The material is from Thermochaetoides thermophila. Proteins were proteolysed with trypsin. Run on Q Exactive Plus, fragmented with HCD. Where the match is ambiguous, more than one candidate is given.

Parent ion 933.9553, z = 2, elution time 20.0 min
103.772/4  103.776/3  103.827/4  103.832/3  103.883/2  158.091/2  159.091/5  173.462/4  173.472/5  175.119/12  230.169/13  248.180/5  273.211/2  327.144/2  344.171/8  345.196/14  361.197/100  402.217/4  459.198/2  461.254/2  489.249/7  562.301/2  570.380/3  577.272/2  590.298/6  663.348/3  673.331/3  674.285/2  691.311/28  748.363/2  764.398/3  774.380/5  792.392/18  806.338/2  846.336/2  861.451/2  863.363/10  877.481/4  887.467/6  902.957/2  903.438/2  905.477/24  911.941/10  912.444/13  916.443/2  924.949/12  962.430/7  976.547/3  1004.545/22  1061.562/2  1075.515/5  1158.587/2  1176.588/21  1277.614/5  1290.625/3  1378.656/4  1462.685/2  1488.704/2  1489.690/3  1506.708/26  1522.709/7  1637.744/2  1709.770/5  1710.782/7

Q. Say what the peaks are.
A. y1-NH3 at 158.091; immonium W at 159.091; y1 at 175.119; tag ion at 230.169; y2-NH3 at 344.171; b1 at 345.196; y2 at 361.197; b2 at 402.217; y3-NH3 at 459.198; a3 at 461.254; b3 at 489.249; a4 at 562.301; y4 at 577.272; b4 at 590.298; b5-H2O at 673.331; y5-NH3 at 674.285; y5 at 691.311; a6 at 764.398; b6-H2O at 774.380; b6 at 792.392; y6 at 806.338; y7-NH3 at 846.336; y7 at 863.363; a7 at 877.481; b7-H2O at 887.467; b7 at 905.477; precursor-H2O++ at 924.949; y8 at 962.430; a8 at 976.547; b8 at 1004.545; b9 at 1061.562; y9 at 1075.515; b10-H2O at 1158.587; b10 at 1176.588; y11 at 1277.614; b11 at 1290.625; y12 at 1378.656; b13-H2O at 1488.704; b13-NH3 at 1489.690; b13 at 1506.708; y14 at 1522.709

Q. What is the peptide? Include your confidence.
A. (+229.16)-DGSTTTLVGDNTDWR
ID confidence: confident, 99%

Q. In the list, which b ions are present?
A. b1, b2, b3, b4, b6, b7, b8, b9, b10, b11 and b13.

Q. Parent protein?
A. Pentafunctional AROM polypeptide (CTHT_0008860, G0S061, Chaetomium thermophilum), residues 1382 to 1396.

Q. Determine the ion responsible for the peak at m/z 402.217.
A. The peak at m/z 402.217 is the ion b2, which here means the first 2 residues (DG), charge 1+.

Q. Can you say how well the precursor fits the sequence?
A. Compared with the calculated m/z (933.9552), the error amounts to +0.1 ppm.